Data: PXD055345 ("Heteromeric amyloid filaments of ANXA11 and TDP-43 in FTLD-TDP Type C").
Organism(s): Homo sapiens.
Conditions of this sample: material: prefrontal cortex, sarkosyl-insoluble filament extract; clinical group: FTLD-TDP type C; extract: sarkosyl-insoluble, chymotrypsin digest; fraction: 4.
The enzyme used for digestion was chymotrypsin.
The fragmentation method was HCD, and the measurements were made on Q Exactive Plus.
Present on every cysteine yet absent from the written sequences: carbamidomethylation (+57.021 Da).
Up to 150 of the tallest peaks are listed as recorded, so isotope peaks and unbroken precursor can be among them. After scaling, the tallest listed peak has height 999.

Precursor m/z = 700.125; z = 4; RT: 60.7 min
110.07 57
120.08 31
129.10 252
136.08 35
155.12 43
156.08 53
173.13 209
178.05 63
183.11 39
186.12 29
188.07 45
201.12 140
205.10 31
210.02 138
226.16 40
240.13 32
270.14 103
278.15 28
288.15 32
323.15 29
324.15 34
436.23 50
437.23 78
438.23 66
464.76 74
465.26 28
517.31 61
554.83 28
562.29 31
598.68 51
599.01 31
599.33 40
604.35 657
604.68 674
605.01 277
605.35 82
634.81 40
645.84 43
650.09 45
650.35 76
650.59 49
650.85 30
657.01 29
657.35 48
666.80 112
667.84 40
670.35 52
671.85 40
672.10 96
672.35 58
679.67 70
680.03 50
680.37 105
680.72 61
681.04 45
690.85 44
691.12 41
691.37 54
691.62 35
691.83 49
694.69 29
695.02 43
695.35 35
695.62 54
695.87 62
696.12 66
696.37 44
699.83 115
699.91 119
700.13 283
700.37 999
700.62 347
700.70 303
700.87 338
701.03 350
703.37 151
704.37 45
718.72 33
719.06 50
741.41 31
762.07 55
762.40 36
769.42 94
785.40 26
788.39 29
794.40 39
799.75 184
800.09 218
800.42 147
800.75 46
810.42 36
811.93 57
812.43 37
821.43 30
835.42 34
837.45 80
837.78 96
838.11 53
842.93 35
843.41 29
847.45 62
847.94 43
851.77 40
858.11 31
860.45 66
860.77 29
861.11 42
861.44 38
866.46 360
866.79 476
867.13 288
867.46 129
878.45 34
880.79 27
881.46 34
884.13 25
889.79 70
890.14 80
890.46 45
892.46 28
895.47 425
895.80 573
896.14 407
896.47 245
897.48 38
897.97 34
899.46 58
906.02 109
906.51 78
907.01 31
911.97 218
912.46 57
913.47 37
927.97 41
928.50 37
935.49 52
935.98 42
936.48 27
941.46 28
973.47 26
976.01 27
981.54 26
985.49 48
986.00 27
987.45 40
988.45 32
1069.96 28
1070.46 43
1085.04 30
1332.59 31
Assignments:
a2+ 173.13
b2-H2O+ 183.11
int(KG) 186.12
b2+ 201.12
int(PK) 226.16
b3-H2O+ 270.14
b3+ 288.15
y8++ 464.76
y8++ isotope 465.26
y4+ 517.31
y16+++ 604.35
y16+++ isotope 604.68
y16+++ 2nd isotope 605.01
y16+++ 3rd isotope 605.35
y23++++ 650.09
y23++++ isotope 650.35
y24++++ 671.85
y24++++ isotope 672.10
y24++++ 2nd isotope 672.35
y18+++ 680.37
precursor-H2O++++ 695.62
precursor-NH3++++ 695.87
precursor-NH3++++ isotope 696.12
precursor-NH3++++ 2nd isotope 696.37
y6+ 703.37
y19+++ 718.72
y19+++ isotope 719.06
y21+++ 799.75
y21+++ isotope 800.09
y21+++ 2nd isotope 800.42
y22+++ 837.45
y22+++ isotope 837.78
y22+++ 2nd isotope 838.11
y23+++ 866.46
y23+++ isotope 866.79
y23+++ 2nd isotope 867.13
y23+++ 3rd isotope 867.46
y24+++ 895.47
y24+++ isotope 895.80
y24+++ 2nd isotope 896.14
y24+++ 3rd isotope 896.47
y16++ 906.02
y16++ isotope 906.51
y16++ 2nd isotope 907.01
y8+ 928.50
b17++ 935.49
b9+ 987.45
b9+ isotope 988.45
Peptide: LSSINEDIDPRRTAVTTPKGETRQL
Probability: 90%
Mods: none; Calculated monoisotopic mass: 2796.4730 Da; Backbone bonds with an ion: 10 of 24; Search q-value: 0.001; From protein: Active breakpoint cluster region-related protein (ABR, Q12979); Precursor neutral mass: 2796.471 Da